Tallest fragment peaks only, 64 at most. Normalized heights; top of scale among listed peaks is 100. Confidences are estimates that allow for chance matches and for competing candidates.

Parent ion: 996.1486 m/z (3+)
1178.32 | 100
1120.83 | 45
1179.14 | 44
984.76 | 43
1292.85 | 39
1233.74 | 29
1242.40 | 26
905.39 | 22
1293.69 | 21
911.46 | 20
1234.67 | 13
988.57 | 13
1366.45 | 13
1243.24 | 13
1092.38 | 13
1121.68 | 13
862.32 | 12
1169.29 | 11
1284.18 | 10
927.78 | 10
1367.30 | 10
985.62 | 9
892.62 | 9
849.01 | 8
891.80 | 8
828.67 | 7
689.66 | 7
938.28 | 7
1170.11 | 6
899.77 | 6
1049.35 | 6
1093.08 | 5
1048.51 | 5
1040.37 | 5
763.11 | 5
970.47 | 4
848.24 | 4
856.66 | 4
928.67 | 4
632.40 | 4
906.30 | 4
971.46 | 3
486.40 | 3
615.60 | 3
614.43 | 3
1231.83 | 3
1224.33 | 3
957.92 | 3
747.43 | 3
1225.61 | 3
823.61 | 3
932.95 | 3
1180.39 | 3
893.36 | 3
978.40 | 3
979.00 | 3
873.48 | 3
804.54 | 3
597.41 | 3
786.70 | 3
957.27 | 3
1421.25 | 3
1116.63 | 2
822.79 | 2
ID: VGVFTQNGSQNASGNFFN[+0.9840]KPSTNVNASAK
Confidence in the match: low, 45%
Next best: VGVFTQNGSQNASGN[+0.9840]FFNKPSTNVNASAK - very low, 25%; VGVFTQN[+0.9840]GSQNASGNFFNKPSTNVNASAK - very low, 20%
Neutral mass: 2985.424 Da
What each peak is (top candidate): 614.43 b6-H2O, 632.40 b6, 804.54 y8, 849.01 y16 2+, 862.32 y25 3+ or a9, 892.62 y17 2+, 911.46 y26 3+, 927.78 y18 2+, 970.47 y10-H2O, 984.76 y19 2+, 988.57 y10, 1048.51 b20 2+, 1092.38 b21 2+ or y21 2+, 1116.63 y11, 1120.83 y22 2+, 1169.29 y23-H2O 2+, 1178.32 y23 2+, 1242.40 y24 2+, 1292.85 y25 2+, 1366.45 y26 2+

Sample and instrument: The study covers Bathymodiolus thermophilus and Bathymodiolus azoricus. The sample: material: gill tissue. The sample was digested using trypsin. The fragment scans are low resolution (about ±0.5 m/z).